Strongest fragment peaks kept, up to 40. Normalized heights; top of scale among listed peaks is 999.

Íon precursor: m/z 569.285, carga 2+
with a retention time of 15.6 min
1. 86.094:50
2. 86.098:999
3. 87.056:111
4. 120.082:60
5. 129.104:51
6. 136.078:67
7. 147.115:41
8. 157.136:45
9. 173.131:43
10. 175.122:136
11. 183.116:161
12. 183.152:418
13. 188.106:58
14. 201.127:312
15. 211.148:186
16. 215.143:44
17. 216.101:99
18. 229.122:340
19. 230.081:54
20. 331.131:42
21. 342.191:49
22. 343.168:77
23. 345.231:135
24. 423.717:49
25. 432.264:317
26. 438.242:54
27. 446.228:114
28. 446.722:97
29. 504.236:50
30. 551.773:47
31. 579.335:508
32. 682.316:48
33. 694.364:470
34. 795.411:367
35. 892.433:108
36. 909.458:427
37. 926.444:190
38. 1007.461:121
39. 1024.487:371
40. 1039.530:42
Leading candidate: LDNTDFSGLR, probability 99%
Modified residues: none
Monoisotopic mass: 1136.5462 Da
Backbone bonds with an ion: 8 of 9
Protein match: Sulfite reductase [NADPH] subunit beta (MET5, P47169)
Protein positions: 1285-1294
Annotation: immonium L/I = 86.098; immonium N = 87.056; immonium F = 120.082; y1 = 175.122; internal-NT-CO = 188.106; a2 = 201.127; internal-NT = 216.101; b2 = 229.122; internal-DN = 230.081; internal-DNT = 331.131; b3 = 343.168; y3 = 345.231; y4 = 432.264; y8-H2O^2 = 446.228; y8-NH3^2 = 446.722; y9-NH3^2 = 504.236; y5 = 579.335; y6 = 694.364; y7 = 795.411; y8-NH3 = 892.433; y8 = 909.458; y9-NH3 = 1007.461; y9 = 1024.487

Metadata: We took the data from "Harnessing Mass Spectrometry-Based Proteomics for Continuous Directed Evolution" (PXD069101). organism=Saccharomyces cerevisiae. Sample details: method: nano C18 LC, Orbitrap Fusion DDA, label-free. Protease used: trypsin. Fragmentation was done with HCD.